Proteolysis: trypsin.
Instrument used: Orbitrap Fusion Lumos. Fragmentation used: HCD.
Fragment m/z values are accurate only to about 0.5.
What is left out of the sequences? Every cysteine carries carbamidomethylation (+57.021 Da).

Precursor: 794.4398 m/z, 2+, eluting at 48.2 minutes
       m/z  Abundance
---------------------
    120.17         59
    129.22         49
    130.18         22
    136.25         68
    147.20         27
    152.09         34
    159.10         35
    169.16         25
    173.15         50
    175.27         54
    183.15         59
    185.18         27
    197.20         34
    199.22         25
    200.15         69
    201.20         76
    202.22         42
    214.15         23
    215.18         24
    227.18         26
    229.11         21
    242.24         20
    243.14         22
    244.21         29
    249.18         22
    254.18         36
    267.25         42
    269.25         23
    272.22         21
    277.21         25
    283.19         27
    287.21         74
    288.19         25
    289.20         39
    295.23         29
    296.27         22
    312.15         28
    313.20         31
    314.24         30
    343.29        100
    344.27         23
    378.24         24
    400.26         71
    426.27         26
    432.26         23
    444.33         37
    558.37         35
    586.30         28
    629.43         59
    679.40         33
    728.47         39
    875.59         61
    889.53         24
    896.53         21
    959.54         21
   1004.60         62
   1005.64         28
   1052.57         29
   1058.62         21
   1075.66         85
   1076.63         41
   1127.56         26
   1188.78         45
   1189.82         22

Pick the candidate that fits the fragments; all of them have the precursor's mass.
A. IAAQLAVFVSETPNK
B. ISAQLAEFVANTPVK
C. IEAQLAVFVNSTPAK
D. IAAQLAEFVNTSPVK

It is B, ISAQLAEFVANTPVK.

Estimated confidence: 99%
Annotation: 343.29 y3, 1075.66 y10, 201.20 b2, 400.26 b4, 1004.60 y9, 875.59 y8, 183.15 b2-18, 629.43 y6, 120.17 immonium F, 173.15 a2, 129.22 y1-18, 1188.78 y11, 1076.63 y10 13C, 728.47 y7, 444.33 y4, 254.18 b3-18, 558.37 y5, 244.21 a3, 1005.64 y9 13C, 147.20 y1, 426.27 y4-18, 1127.56 b11-17, 1189.82 y11 13C, 1058.62 y10-17, 959.54 b9, 272.22 b3, 229.11 y2-17